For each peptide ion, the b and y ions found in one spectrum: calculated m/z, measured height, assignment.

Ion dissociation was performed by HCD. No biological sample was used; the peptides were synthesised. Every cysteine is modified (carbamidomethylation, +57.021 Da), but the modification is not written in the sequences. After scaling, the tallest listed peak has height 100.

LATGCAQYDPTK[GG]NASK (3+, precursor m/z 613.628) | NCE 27
147.113	5	y1
185.128	60	b2
234.145	3	y2
286.176	10	b3
343.198	2	b4
419.225	8	y4
430.235	43	y7++
487.749	6	y8++
503.228	5	b5
569.280	5	y9++
574.265	6	b6
633.310	3	y10++
661.363	8	y5
668.828	11	y11++
702.324	13	b7
748.844	19	y12++
762.410	8	y6
777.354	27	y13++
827.878	100	y14++
859.463	76	y7
863.397	42	y15++
865.387	3	b8
974.490	24	y8
980.414	9	b9
1137.553	20	y9
1265.612	4	y10
1336.649	4	y11

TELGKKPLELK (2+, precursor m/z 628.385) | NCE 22
147.113	14	y1
231.098	35	b2
260.197	57	y2
344.182	12	b3
389.239	4	y3
401.203	4	b4
456.797	7	y8++
513.340	100	y9++
529.298	7	b5
555.332	18	b10++
577.861	9	y10++
599.376	20	y5
657.393	14	b6
727.471	23	y6
855.566	5	y7
912.588	22	y8
996.572	52	b9
1025.672	13	y9
1109.656	20	b10

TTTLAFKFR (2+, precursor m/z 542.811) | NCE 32
203.103	24	b2
299.179	2	y4++
304.150	6	b3
322.187	9	y2
334.698	7	y5++
391.240	11	y6++
417.234	2	b4
441.763	27	y7++
450.282	14	y3
488.271	2	b5
492.287	14	y8++
597.351	47	y4
668.388	100	y5
781.472	48	y6
882.520	82	y7
983.567	5	y8

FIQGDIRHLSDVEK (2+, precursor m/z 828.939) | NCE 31
147.113	37	y1
261.160	30	b2
276.155	43	y2
375.224	50	y3
389.218	16	b3
484.259	5	b8++
490.251	17	y4
540.801	11	b9++
548.809	21	y9++
561.267	19	b5
577.283	36	y5
584.317	10	b10++
634.833	14	y11++
641.831	94	b11++
690.367	38	y6
691.365	50	b12++
698.863	66	y12++
755.405	34	y13++
755.886	100	b13++
827.426	13	y7
830.452	21	b7
967.511	15	b8
983.527	14	y8
1080.595	29	b9
1096.611	41	y9
1167.627	9	b10
1211.638	8	y10
1268.659	41	y11
1282.654	69	b11
1381.722	27	b12
1396.718	31	y12
1510.765	19	b13

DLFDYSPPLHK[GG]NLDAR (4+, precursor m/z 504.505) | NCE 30
175.119	3	y1
229.118	16	b2
246.156	30	y2
361.183	4	y3
376.187	2	b3
425.570	18	y10+++
454.581	1	y11+++
474.267	1	y4
484.257	8	y7++
491.214	4	b4
540.799	3	y8++
588.310	4	y5
589.325	33	y9++
637.852	100	y10++
654.277	2	b5
681.368	31	y11++
762.900	14	y12++
820.413	12	y13++
830.448	5	y6
967.507	4	y7
1080.591	2	y8
1177.644	4	y9

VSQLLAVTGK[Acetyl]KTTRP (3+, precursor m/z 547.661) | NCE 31
187.108	14	b2
315.166	13	b3
373.219	2	y3
415.248	6	y7++
428.250	8	b4
465.772	36	y8++
474.267	13	y4
515.306	41	y9++
550.825	88	y10++
602.362	12	y5
607.367	100	y11++
612.372	3	b6
663.909	88	y12++
727.938	35	y13++
763.457	2	b14++
771.454	74	y14++
772.468	10	y6
829.489	28	y7
930.537	48	y8
1029.605	22	y9
1100.642	28	y10
1213.726	10	y11

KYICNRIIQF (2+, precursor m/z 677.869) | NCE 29
166.086	13	y1
292.166	26	b2
294.145	27	y2
405.250	20	b3
407.229	5	y3
418.216	11	b6++
474.758	16	b7++
531.300	39	b8++
532.289	2	y8++
565.280	2	b4
595.329	91	b9++
613.821	2	y9++
676.414	6	y5
790.457	15	y6
835.424	10	b6
948.508	15	b7
950.488	68	y7
1061.592	43	b8
1063.572	100	y8
1189.651	2	b9
1226.635	70	y9